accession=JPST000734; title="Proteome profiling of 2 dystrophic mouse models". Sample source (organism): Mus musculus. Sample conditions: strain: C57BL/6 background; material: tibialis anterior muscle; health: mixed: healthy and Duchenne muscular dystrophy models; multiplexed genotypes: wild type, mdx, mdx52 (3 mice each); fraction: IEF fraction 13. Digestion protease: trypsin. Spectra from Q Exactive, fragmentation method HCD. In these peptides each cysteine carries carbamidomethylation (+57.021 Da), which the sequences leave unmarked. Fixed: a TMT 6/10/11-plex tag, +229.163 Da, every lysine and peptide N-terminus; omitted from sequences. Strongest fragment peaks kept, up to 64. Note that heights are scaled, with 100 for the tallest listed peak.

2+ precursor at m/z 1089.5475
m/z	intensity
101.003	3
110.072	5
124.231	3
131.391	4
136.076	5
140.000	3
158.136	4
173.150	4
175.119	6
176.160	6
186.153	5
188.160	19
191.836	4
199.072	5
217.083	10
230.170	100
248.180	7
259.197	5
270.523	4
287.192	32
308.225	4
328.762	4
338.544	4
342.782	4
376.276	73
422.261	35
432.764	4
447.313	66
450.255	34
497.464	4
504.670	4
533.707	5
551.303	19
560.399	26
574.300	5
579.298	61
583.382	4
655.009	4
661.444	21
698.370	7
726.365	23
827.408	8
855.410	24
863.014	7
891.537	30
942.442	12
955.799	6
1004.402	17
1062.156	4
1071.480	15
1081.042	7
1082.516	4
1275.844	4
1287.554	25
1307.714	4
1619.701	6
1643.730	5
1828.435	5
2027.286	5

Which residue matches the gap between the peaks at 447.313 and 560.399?
A gap of 113.086 fits leucine or isoleucine (L/I), residue mass 113.084.

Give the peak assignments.
y1 +K (376.276); y2 +A (447.313); y3 +I (560.399); y4 +T (661.444); y6 +TE (891.537); b1 +G (287.192); b2 +Y (450.255); b3 +E (579.298); b4 +F (726.365); b5 +E (855.410); b6 +S (942.442); b7 +E (1071.480); b9 +TD (1287.554); a1 (259.197); a2 (422.261); a3 (551.303); a4 (698.370); a5 (827.408); precursor-NH3^2 (1081.042); internal-ES-H2O (199.072); internal-ES (217.083); imm(Y) (136.076); whole tag (230.170)

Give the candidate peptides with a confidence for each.
GYEFESETDTETIAK, 0.99

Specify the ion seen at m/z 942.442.
The m/z 942.442 peak is b6, meaning the first 6 residues (GYEFES), charge 1+.

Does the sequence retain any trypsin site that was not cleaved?
No, none.

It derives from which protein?
Glutamine--fructose-6-phosphate aminotransferase [isomerizing] 2 (Gfpt2, Q9Z2Z9), residues 137 to 151.

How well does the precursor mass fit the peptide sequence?
The theoretical m/z is 1089.5464, which gives an error of +1.1 ppm.